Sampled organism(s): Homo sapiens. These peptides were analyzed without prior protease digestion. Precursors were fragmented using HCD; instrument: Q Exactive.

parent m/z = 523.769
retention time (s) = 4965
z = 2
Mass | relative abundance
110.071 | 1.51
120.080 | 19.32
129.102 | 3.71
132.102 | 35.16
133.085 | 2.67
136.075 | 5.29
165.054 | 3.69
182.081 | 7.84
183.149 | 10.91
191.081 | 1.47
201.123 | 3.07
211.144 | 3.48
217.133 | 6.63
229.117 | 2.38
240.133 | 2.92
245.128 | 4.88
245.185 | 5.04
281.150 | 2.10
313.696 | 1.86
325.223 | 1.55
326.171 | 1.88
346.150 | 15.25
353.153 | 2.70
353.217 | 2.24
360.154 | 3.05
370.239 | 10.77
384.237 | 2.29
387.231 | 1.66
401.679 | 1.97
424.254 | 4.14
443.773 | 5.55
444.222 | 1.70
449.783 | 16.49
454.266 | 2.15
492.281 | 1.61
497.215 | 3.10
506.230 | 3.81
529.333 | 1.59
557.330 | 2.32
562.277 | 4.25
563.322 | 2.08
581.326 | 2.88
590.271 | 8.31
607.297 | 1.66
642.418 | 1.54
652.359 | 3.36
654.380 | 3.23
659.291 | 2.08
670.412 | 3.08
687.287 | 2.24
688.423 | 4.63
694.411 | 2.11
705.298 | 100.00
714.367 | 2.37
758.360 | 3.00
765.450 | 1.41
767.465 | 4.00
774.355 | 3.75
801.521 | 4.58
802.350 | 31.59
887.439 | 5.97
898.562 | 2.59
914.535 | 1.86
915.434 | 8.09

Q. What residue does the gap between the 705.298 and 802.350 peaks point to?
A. Peak-to-peak difference 97.052; matches proline (P), residue mass 97.053.

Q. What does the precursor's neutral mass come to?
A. First m/z − 1.00728, then × 2: 1045.523 Da.

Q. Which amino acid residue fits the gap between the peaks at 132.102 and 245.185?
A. Measured gap 113.083 versus residue mass 113.084: a match to leucine or isoleucine (L/I).

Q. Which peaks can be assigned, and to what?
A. 705.298 [b(6)], 132.102 [y(1)], 802.350 [b(7)], 120.080 [immonium F], 346.150 [b(3)], 183.149 [int. PI-CO], 590.271 [b(5)], 915.434 [b(8)], 217.133 [int. PF-CO], 887.439 [a(8)], 245.185 [y(2)], 245.128 [int. PF], 562.277 [a(5)], 774.355 [a(7)], 211.144 [int. PI], 497.215 [int. HPFD], 360.154 [int. PFD], 353.153 [b(6)^2], 687.287 [b(6)-H2O], 401.679 [b(7)^2], 326.171 [int. DPI], 110.071 [immonium H], 191.081 [b(2)-H2O]

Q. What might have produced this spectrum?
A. [Gln->pyro-Glu]-QPHPFDPIL
Match probability: 98%

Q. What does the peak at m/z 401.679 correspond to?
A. That peak, m/z 401.679, is b(7)^2: the first 7 residues (QPHPFDP), charge 2+.

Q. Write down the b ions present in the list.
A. b3, b5, b6, b7 and b8.

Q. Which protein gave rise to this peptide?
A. DDB1- and CUL4-associated factor 6 (DCAF6, Q58WW2), residues 768 to 776.

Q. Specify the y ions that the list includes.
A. y1 and y2.